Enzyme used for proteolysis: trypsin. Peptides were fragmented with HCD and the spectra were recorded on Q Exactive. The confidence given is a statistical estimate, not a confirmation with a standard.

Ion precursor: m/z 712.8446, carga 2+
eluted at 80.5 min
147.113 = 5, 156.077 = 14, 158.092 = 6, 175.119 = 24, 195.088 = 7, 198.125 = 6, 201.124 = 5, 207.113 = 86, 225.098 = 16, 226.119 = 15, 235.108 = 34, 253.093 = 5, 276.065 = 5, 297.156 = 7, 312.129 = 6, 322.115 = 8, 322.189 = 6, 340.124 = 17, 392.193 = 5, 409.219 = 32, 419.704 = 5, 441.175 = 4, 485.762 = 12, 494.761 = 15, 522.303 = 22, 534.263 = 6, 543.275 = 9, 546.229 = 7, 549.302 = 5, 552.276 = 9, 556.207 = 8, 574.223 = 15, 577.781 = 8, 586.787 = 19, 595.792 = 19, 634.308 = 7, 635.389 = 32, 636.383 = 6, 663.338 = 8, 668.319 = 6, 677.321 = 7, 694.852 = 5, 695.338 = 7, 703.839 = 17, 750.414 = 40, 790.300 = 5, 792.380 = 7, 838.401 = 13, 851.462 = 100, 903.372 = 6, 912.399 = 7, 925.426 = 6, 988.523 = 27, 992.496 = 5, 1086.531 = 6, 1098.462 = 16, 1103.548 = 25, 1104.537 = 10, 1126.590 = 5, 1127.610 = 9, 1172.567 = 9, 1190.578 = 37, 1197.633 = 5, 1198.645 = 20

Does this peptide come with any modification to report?
Yes. Mods: deamidation on N4.

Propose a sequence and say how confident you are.
AYSN[Deamidated]HTDIISFR
ID confidence: near certain

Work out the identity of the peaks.
158.09: y1-NH3+; 175.12: y1+; 201.12: internal IS; 207.11: a2+; 225.10: internal N[Deamidated]H-CO; 235.11: b2+; 253.09: internal N[Deamidated]H; 322.12: internal SN[Deamidated]H-H2O; 322.19: y2+; 340.12: internal SN[Deamidated]H; 392.19: y3-NH3+; 409.22: y3+; 441.18: internal SN[Deamidated]HT; 485.76: y8-H2O++; 494.76: y8++; 522.30: y4+; 543.28: y9-H2O++; 546.23: a5+; 552.28: y9++; 574.22: b5+; 586.79: y10-H2O++; 595.79: y10++; 635.39: y5+; 668.32: y11-H2O++; 677.32: y11++; 703.84: prec-H2O++; 750.41: y6+; 790.30: b7+; 851.46: y7+; 988.52: y8+; 1086.53: y9-NH3+; 1103.55: y9+; 1172.57: y10-H2O+; 1190.58: y10+

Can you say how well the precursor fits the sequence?
Against the calculated m/z of 712.8439, the error is +1.0 ppm.

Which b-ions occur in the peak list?
b2, b5 and b7.